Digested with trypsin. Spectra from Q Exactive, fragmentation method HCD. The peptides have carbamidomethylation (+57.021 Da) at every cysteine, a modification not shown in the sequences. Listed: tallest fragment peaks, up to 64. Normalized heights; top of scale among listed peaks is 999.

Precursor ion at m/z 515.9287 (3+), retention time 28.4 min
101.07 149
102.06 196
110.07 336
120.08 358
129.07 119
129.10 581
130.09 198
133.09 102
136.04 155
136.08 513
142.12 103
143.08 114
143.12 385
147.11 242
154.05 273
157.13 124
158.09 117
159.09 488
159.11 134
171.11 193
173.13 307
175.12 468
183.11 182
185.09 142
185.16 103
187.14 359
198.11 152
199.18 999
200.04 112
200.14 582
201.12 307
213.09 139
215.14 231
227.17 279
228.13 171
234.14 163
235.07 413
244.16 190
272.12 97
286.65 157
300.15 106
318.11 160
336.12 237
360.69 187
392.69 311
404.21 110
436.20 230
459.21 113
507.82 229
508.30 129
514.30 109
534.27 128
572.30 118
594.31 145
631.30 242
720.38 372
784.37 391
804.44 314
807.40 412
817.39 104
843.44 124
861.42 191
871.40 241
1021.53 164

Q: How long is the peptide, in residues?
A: The peptide is 13 residues long.

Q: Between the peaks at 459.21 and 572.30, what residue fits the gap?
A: Spacing 113.09 -> leucine or isoleucine (L/I), residue mass 113.08.

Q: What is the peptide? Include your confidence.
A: LLSM[+15.9949]TLSPDLHM[+15.9949]R [0.98]

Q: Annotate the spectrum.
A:
y1 +R 175.12
y3 +HM[+15.9949] 459.21
y4 +L 572.30
y4²⁺ 286.65
y6 +PD 784.37
y6²⁺ 392.69
y7 +S 871.40
y7²⁺ 436.20
b2 +LL 227.17
y1-NH3 158.09
y4-CH4SO 508.30
y6-CH4SO 720.38
y6-CH4SO²⁺ 360.69
y7-CH4SO 807.40
y7-CH4SO²⁺ 404.21
y9-CH4SO 1021.53
y9-H2O²⁺ 534.27
a2 199.18
int SM[+15.9949]T-H2O 318.11
int SM[+15.9949]T 336.12
immonium H 110.07

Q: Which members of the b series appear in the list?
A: b2.

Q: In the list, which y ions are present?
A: y1, y3, y4, y6 and y7.

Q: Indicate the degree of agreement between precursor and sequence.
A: theoretical_mz=515.9303; error=-3.1 ppm.

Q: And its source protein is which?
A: Tubulin-specific chaperone D (TBCD, Q9BTW9), residues 606 to 618.